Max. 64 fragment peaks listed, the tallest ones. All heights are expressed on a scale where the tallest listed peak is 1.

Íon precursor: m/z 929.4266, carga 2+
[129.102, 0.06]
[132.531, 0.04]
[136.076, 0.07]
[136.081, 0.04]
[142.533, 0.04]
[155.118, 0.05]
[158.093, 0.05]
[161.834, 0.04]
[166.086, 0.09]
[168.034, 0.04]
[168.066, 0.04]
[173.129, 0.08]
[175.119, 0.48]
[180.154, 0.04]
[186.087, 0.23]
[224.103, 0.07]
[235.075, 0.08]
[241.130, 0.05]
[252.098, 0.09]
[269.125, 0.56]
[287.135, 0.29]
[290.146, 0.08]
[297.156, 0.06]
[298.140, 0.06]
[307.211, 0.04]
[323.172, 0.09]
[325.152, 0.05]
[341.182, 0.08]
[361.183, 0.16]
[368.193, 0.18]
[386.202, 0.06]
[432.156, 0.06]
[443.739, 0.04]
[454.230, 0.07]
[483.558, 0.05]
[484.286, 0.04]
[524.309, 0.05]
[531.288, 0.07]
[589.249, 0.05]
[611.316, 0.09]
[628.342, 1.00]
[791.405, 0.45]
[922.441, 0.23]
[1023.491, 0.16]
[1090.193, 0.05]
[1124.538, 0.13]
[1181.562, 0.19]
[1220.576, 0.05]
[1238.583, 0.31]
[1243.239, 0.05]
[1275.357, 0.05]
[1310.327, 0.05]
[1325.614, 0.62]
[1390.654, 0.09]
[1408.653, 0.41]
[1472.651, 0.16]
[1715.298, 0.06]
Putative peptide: ANTVM(ox)SGGTTMYPGIADR
Est. probability: 0.99
Mods: oxidation on M5
Theoretical neutral mass: 1856.8397 Da
Error: -0.6 ppm
Explained intensity: 78%
Backbone bonds with an ion: 15 of 17
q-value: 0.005
Termini: one end was not made by the enzyme
Residues the ladder does not order: A1-N2, G14-I15
Fragment matches: 628.342 -> y6, 1325.614 -> y13, 269.125 -> b3-H2O, 175.119 -> y1, 791.405 -> y7, 1408.653 -> y14-CH4SO, 1238.583 -> y12, 287.135 -> b3, 922.441 -> y8, 186.087 -> b2, 1181.562 -> y11, 368.193 -> b4-H2O, 361.183 -> y3, 1472.651 -> y14, 1023.491 -> y9, 1124.538 -> y10, 611.316 -> y6-NH3, 290.146 -> y2, 235.075 -> M(ox)S internal, 454.230 -> PGIAD internal, 531.288 -> y5, 136.076 -> imm Y, 386.202 -> b4, 1220.576 -> y12-H2O, 158.093 -> a2

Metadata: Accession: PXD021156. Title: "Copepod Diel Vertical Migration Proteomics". Sample conditions: organism: Pleuromamma xiphias; material: whole body (single copepod); setting: open ocean, subtropical Atlantic, plankton tow. Protease used: trypsin. MS2 spectra: HCD, acquired on Q Exactive.